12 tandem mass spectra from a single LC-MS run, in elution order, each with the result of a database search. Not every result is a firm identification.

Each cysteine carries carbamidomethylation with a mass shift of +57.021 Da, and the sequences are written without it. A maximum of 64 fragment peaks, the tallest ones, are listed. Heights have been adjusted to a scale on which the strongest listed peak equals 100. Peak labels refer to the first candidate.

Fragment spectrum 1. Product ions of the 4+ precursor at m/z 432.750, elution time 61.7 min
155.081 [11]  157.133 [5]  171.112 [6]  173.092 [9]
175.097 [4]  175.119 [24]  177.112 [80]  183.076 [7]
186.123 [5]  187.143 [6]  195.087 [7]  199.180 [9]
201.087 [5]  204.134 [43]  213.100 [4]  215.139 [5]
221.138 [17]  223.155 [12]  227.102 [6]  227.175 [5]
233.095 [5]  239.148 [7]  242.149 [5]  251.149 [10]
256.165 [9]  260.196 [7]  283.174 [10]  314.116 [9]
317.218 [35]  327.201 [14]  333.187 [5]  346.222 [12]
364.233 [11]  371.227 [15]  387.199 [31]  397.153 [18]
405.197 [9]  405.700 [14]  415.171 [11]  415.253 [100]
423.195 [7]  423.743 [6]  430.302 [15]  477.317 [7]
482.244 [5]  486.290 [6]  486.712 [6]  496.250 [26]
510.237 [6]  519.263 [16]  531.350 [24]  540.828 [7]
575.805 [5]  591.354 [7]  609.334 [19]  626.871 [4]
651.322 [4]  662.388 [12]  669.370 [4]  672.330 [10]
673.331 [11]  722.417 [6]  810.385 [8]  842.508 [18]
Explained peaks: no assignments
Possible sequences: no peptide assigned

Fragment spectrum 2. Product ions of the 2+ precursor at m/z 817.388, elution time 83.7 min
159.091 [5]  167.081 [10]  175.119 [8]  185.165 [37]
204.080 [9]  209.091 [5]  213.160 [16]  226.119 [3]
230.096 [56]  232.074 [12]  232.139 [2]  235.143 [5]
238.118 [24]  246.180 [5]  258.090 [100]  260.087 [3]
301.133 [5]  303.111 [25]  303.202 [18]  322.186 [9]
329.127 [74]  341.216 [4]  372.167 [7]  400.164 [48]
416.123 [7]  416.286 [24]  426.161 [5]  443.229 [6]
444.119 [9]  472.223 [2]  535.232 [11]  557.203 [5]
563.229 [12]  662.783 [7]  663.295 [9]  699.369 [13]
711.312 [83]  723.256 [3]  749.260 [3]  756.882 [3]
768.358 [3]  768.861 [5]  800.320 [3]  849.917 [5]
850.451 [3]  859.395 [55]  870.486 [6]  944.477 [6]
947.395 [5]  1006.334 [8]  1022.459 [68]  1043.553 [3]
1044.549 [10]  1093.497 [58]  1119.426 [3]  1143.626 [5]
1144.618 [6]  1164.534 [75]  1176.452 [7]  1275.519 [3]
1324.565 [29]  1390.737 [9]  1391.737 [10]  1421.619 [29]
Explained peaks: no assignments
Possible sequences: unknown

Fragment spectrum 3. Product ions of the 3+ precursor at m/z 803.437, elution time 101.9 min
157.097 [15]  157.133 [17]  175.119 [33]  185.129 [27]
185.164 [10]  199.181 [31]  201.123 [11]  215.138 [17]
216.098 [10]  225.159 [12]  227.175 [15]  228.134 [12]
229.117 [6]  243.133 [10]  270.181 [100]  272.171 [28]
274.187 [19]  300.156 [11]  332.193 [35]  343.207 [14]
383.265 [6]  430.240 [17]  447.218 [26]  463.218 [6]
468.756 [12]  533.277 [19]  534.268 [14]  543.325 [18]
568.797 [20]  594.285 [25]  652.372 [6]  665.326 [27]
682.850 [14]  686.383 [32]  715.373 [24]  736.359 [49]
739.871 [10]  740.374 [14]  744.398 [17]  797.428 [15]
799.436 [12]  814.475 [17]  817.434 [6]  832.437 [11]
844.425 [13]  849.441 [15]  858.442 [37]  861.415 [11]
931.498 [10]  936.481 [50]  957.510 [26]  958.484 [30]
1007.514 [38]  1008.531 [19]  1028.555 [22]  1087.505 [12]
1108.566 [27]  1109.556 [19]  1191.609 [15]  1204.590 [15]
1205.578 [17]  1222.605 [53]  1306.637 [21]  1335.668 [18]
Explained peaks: no assignments
Possible sequences: no reliable match
Several fragments fit a peptide of similar m/z: ILFNDAVAMTGGQENEGDLSAPR (3+, m/z 802.38): y1 175.119, b2 227.175, y2 272.171, y3 343.207, y4 430.240, y5 543.325, y7 715.373, y10 1087.505

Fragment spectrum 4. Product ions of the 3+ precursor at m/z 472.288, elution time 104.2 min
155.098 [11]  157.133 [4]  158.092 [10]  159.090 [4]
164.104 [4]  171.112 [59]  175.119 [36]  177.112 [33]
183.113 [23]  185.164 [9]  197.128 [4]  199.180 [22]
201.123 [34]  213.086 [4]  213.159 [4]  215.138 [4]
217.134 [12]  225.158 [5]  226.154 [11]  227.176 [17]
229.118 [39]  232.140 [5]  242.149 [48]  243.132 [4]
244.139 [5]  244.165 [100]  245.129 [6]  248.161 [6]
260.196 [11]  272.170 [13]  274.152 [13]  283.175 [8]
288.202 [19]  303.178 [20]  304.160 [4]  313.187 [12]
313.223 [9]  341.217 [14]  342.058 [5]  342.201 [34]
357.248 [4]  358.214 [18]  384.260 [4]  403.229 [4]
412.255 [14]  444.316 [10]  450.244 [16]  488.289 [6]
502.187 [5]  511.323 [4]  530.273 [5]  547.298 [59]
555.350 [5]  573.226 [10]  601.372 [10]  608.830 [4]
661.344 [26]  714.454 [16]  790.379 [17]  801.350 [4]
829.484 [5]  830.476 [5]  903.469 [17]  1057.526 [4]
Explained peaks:
y1 +R 175.119
y2 +L 288.202
b2 +IG 171.112
b3 +A 242.149
b4 +V 341.217
b6 +TL 555.350
y1-NH3 158.092
a4 313.223
Possible sequences:
1. IGAVTLGHIPPALR (confidence 45%)

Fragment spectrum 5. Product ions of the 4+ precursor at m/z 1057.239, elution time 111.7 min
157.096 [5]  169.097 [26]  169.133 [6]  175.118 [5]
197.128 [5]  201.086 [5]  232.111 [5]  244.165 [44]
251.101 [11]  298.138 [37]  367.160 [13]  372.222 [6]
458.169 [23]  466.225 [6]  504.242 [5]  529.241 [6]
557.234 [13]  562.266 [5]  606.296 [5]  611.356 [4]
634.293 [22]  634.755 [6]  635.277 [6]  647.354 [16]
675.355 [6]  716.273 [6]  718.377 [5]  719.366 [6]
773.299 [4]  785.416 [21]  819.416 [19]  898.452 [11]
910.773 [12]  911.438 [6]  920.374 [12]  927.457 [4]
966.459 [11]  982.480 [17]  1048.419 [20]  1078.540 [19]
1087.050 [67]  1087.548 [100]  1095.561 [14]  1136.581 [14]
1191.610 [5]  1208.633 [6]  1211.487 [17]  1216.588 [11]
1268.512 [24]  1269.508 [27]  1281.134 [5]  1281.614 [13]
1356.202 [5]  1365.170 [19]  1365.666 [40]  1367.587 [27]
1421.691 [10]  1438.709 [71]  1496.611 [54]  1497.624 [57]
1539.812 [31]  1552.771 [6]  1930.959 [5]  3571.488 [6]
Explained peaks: no assignments
Possible sequences: no confident match

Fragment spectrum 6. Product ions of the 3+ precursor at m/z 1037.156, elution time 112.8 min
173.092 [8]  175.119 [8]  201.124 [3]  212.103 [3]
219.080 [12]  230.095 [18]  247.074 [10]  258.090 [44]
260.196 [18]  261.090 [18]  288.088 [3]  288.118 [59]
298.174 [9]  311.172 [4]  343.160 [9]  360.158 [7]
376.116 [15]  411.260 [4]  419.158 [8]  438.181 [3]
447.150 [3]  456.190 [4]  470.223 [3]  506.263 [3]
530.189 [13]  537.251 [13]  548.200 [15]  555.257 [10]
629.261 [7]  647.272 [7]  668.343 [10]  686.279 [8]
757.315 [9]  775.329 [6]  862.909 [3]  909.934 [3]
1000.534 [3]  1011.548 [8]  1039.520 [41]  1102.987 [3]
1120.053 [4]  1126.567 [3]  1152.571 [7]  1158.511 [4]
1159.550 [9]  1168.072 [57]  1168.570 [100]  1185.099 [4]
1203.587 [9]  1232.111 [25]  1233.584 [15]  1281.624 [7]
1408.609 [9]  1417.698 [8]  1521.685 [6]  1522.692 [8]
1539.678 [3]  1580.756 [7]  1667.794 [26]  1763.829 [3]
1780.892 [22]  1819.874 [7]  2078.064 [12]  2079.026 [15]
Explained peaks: no assignments
Possible sequences: no confident match

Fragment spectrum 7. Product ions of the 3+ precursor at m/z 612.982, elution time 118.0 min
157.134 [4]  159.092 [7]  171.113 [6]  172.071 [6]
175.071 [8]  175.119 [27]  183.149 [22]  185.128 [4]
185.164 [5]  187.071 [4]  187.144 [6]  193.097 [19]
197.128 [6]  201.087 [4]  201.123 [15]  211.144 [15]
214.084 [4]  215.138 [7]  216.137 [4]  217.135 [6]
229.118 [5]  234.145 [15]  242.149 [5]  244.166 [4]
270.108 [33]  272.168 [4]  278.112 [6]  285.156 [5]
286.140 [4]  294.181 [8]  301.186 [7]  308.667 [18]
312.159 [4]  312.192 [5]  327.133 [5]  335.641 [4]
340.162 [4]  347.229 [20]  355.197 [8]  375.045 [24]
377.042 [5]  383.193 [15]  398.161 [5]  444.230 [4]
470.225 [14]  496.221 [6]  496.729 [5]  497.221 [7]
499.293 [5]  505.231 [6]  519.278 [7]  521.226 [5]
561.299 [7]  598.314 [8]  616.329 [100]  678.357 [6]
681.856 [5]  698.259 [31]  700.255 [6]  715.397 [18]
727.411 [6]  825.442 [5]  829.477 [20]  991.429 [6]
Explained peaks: no assignments
Possible sequences: no confident match

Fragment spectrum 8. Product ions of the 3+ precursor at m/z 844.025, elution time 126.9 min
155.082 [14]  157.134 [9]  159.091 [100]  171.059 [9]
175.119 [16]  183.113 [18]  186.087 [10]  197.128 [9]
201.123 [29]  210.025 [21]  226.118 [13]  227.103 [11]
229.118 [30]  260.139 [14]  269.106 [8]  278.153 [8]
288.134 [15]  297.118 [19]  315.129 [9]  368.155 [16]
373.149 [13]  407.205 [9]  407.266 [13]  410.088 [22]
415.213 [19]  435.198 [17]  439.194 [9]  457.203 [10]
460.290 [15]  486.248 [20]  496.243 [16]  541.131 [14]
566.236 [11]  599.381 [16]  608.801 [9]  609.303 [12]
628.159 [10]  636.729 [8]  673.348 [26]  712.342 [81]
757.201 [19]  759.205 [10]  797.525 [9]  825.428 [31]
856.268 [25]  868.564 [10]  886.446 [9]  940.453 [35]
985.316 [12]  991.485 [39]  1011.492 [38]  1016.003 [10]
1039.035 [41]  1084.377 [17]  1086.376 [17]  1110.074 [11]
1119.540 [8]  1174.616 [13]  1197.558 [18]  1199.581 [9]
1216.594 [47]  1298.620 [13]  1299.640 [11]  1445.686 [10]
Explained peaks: no assignments
Possible sequences: no reliable match

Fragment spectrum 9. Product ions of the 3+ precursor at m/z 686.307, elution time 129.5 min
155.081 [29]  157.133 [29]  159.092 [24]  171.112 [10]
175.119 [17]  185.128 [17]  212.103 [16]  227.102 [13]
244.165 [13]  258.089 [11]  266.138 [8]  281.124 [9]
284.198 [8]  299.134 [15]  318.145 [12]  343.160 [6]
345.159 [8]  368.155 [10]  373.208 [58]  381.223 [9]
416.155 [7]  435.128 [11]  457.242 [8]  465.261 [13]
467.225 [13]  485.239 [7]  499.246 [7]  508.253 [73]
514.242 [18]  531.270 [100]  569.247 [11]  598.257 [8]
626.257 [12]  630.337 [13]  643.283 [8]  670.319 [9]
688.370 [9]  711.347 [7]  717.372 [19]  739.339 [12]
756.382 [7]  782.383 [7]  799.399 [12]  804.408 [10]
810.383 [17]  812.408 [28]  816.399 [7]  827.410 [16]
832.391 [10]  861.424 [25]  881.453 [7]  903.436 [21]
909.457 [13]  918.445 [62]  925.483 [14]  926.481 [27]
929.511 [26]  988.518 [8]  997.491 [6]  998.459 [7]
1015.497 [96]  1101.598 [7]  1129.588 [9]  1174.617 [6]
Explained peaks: no assignments
Possible sequences: unassigned

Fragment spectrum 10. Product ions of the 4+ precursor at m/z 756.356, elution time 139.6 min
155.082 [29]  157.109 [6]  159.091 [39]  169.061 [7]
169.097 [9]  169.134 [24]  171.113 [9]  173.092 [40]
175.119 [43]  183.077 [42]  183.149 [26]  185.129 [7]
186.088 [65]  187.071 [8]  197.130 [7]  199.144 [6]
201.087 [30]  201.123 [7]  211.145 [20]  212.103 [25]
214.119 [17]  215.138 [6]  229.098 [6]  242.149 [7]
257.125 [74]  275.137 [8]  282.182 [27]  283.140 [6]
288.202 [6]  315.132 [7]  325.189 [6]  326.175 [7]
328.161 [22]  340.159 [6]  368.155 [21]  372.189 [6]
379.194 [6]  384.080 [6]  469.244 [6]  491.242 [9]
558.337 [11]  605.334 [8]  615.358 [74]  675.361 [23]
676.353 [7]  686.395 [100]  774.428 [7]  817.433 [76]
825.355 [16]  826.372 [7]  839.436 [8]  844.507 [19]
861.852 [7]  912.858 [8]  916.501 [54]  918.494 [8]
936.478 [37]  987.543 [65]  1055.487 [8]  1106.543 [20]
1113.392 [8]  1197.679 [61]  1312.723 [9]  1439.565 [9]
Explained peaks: no assignments
Possible sequences: no confident match

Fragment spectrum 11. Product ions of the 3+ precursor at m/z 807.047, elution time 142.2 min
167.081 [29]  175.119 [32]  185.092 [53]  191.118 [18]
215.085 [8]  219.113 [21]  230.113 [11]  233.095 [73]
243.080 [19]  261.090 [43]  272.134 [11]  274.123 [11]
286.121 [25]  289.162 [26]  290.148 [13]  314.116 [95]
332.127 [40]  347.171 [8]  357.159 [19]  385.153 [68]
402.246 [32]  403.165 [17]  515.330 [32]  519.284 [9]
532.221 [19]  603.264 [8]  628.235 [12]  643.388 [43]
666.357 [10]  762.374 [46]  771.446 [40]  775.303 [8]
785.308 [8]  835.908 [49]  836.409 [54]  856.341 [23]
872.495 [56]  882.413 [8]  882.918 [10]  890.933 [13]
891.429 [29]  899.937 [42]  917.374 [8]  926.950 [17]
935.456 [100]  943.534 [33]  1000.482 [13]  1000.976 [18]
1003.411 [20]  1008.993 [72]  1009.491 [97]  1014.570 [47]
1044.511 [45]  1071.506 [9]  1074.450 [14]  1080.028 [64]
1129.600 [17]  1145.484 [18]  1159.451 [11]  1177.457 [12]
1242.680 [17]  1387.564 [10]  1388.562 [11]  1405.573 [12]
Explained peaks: no assignments
Possible sequences: unassigned

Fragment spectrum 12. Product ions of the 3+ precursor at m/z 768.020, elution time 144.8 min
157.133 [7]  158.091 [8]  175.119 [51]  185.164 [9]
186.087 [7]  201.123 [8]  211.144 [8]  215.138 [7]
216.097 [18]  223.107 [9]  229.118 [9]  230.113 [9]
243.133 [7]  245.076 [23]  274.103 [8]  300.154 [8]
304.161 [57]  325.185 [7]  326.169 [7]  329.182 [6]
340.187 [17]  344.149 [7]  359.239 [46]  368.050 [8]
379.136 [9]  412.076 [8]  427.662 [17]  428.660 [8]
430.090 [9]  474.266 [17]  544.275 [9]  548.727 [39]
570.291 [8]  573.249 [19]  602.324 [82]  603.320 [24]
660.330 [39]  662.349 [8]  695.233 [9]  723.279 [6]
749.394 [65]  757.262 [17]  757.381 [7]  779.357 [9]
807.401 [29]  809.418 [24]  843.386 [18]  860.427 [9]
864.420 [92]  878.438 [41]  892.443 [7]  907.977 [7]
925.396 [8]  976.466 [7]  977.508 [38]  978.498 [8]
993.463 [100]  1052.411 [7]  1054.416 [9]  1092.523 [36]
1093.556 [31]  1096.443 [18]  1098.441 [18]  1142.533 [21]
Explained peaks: no assignments
Possible sequences: unassigned
Several fragments fit a peptide of similar m/z: AAQDALSADLADLALGFGALDER (3+, m/z 768.38): y1 175.119, y2 304.161, b6 570.291, y6 660.330, y7 807.401, b9 843.386, y8 864.420, y9 977.508, b12 1142.533

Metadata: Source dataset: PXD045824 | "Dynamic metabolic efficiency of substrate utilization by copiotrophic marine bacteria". Organisms in this study: Alteromonas macleodii and Ruegeria pomeroyi DSS-3. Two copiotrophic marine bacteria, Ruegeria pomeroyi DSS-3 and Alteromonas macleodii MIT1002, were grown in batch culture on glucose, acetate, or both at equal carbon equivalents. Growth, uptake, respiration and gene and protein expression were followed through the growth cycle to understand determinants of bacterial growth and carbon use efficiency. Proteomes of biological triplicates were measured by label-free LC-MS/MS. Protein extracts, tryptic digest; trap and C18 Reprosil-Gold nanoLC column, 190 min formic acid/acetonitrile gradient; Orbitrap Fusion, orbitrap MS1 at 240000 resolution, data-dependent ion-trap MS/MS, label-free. Sample details: strain: DSS-3; material: cells; medium: acetate. Enzymatic digestion was performed using trypsin. Instrument: Orbitrap Fusion.